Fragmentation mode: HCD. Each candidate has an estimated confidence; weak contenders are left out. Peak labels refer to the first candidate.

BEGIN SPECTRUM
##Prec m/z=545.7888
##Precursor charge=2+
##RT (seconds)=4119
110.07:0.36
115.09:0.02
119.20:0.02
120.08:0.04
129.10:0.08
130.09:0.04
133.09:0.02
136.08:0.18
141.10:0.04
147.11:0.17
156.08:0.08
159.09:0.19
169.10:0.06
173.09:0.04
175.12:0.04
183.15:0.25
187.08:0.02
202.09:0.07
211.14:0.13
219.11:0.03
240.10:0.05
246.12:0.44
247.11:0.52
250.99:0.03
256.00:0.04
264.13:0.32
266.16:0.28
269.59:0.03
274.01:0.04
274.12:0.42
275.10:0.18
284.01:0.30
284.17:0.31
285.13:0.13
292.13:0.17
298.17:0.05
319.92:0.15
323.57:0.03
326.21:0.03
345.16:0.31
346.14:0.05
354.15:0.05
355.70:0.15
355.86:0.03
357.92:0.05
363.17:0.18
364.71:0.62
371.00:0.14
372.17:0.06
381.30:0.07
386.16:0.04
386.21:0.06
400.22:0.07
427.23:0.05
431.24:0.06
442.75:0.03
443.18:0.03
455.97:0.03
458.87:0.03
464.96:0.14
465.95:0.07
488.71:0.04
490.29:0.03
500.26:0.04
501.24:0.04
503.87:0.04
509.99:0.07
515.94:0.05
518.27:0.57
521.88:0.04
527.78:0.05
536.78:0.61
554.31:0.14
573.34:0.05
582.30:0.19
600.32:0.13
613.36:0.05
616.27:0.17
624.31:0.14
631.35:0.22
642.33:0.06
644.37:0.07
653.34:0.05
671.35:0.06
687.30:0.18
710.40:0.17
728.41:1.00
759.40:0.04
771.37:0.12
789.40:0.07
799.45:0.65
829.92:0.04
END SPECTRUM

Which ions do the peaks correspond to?
110.07 -> immonium H; 120.08 -> immonium F; 129.10 -> y1-H2O+; 130.09 -> y1-NH3+; 136.08 -> immonium Y; 141.10 -> AP-CO internal; 147.11 -> y1+; 169.10 -> AP internal; 183.15 -> PL-CO internal; 211.14 -> PL internal; 264.13 -> a2+; 266.16 -> y2-H2O+; 274.12 -> b2-H2O+; 275.10 -> b2-NH3+; 284.17 -> y2+; 285.13 -> FH internal; 292.13 -> b2+; 298.17 -> PLS internal; 345.16 -> b3-H2O+; 346.14 -> b3-NH3+; 354.15 -> SFH-H2O internal; 355.70 -> y6-H2O++; 363.17 -> b3+; 364.71 -> y6++; 372.17 -> SFH internal; 400.22 -> y7++; 431.24 -> y3+; 500.26 -> y4-H2O+; 501.24 -> y4-NH3+; 518.27 -> y4+; 536.78 -> precursor-H2O++; 582.30 -> PLSFH internal; 631.35 -> y5+; 642.33 -> b6-H2O+; 710.40 -> y6-H2O+; 728.41 -> y6+; 789.40 -> b7-H2O+; 799.45 -> y7+

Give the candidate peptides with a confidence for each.
QYAPLSFHK [99%]

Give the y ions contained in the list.
y1, y2, y3, y4, y5, y6 and y7.

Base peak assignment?
m/z 728.41, ion y6+, the last 6 residues (PLSFHK), charge 1+.

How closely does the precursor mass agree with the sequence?
We calculate m/z 545.7876, so the error is +2.1 ppm.

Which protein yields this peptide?
Sialic acid-binding Ig-like lectin 7 (SIGLEC7, Q9Y286), residues 436 to 444.